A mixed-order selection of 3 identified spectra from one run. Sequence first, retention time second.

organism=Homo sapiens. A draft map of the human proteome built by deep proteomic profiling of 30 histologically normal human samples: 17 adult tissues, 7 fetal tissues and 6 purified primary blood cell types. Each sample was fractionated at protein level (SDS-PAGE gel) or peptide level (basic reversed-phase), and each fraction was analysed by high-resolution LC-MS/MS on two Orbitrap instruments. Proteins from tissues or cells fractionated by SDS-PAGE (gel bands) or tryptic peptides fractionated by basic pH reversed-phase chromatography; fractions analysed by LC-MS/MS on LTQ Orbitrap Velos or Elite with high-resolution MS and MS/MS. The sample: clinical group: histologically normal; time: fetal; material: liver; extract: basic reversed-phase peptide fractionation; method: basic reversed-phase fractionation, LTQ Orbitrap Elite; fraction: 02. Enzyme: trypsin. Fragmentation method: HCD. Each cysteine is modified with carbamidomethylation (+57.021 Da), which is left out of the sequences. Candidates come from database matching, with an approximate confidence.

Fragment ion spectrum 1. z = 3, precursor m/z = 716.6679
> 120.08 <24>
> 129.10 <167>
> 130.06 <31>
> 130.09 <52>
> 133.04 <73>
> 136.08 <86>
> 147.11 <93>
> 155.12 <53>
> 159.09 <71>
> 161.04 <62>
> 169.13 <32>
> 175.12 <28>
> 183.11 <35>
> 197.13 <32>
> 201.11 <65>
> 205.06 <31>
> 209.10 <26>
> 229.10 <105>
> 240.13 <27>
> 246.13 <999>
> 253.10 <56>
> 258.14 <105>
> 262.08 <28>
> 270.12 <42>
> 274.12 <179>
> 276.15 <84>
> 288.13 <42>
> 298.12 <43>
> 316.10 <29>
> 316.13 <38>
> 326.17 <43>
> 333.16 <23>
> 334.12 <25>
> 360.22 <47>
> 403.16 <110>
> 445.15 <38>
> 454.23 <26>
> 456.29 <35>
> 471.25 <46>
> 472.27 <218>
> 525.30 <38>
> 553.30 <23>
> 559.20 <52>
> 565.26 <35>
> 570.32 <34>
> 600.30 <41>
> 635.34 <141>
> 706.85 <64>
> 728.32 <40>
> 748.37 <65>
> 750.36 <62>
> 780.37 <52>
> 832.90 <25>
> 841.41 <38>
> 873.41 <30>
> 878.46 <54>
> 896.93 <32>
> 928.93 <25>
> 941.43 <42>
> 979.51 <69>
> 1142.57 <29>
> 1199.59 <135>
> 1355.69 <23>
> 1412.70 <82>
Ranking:
#1 CIEWM[Oxidation]GGVGYTKDYPVEK, probability 0.99
Annotated peaks:
129.10,y1-H2O
130.09,y1-NH3
133.04,a1
136.08,immonium Y
147.11,y1
159.09,immonium W
169.13,internal PV-CO
197.13,internal PV
205.06,internal M[Oxidation]G
246.13,a2
258.14,y2-H2O
262.08,internal M[Oxidation]GG
274.12,b2
276.15,y2
288.13,internal EW-CO
298.12,internal EW-H2O
316.13,internal EW
326.17,internal PVE
334.12,internal WM[Oxidation]
403.16,b3
472.27,y4
600.30,y10++
635.34,y5
706.85,y13++
748.37,y14-CH4SO++
750.36,y6
780.37,y14++
841.41,y15-CH4SO++
873.41,y15++
878.46,y7
928.93,y16-H2O++
979.51,y8
1142.57,y9
1199.59,y10
1355.69,y12
1412.70,y13
tR = 43.2 min

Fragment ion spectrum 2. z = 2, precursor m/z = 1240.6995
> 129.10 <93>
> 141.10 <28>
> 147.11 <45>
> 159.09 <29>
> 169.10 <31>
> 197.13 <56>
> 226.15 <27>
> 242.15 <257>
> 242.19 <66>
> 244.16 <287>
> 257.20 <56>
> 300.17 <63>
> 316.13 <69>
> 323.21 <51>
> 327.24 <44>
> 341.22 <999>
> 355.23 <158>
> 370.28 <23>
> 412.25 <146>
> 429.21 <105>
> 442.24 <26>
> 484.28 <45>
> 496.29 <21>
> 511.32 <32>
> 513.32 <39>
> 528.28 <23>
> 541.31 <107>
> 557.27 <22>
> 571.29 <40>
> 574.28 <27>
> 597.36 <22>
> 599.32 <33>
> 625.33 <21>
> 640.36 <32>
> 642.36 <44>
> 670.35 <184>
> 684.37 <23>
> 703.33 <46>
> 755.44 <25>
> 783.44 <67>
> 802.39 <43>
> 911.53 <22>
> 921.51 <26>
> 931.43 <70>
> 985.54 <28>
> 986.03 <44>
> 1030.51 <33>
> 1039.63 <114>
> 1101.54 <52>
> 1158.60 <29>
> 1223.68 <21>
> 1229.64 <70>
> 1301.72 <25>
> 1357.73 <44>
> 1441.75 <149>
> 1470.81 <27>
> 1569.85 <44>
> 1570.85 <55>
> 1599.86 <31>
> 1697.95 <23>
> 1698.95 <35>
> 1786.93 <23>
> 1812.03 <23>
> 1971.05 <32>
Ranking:
#1 AAVLWELKKPFSIEEVEVAPPK, probability 0.99
Annotated peaks:
129.10,y1-H2O
141.10,internal AP-CO
147.11,y1
159.09,immonium W
169.10,internal AP
226.15,y2-H2O
242.15,b3
242.19,internal LK
244.16,y2
257.20,internal KK
300.17,internal LW
316.13,internal WE
323.21,y3-H2O
327.24,a4
341.22,y3
355.23,b4
370.28,internal LKK
412.25,y4
429.21,internal LWE
511.32,y5
513.32,a5
528.28,internal VLWE
541.31,b5
574.28,internal PFSIE
599.32,y11++
640.36,y6
642.36,a6
670.35,b6
703.33,internal PFSIEE
755.44,a7
783.44,b7
911.53,b8
985.54,b17++
986.03,b17++ 13C
1039.63,b9
1441.75,y13
1569.85,y14
1570.85,y14 13C
1697.95,y15
1698.95,y15 13C
tR = 53.5 min

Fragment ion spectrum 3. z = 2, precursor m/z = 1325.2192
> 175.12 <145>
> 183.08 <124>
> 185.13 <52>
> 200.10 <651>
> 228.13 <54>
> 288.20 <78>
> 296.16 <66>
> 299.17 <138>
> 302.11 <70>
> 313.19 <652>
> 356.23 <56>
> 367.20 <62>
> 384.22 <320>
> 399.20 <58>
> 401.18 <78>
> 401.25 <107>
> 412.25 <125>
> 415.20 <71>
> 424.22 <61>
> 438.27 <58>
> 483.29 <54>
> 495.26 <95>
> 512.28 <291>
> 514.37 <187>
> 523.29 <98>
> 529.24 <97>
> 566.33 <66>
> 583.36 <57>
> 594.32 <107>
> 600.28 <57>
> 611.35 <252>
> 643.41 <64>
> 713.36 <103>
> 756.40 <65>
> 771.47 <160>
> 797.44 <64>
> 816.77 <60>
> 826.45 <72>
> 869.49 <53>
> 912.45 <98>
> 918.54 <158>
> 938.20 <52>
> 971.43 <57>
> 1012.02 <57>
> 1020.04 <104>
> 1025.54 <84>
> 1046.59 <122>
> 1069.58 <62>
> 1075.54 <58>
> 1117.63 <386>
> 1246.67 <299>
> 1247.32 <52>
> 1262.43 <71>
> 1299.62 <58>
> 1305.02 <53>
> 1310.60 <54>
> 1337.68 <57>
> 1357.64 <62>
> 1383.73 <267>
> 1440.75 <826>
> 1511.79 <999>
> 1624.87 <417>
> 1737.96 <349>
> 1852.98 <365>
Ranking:
#1 AQIAQVWDLIAGHEAQFGAELLLR, probability 0.99
Annotated peaks:
175.12,y1
183.08,b2-NH3
185.13,internal IA
200.10,b2
228.13,internal QV
288.20,y2
296.16,b3-NH3
299.17,internal AQV
302.11,internal WD
313.19,b3
356.23,a4
367.20,b4-NH3
384.22,b4
401.18,internal VWD
412.25,internal IAQV
415.20,internal WDL
495.26,b5-NH3
512.28,b5
514.37,y4
529.24,internal QVWD
583.36,a6
594.32,b6-NH3
611.35,b6
643.41,y5
756.40,y14++
771.47,y7
912.45,b8
918.54,y8
1020.04,y18++
1025.54,b9
1046.59,y9
1069.58,y19++
1117.63,y10
1246.67,y11
1383.73,y12
1440.75,y13
1511.79,y14
1624.87,y15
1737.96,y16
1852.98,y17
tR = 79.8 min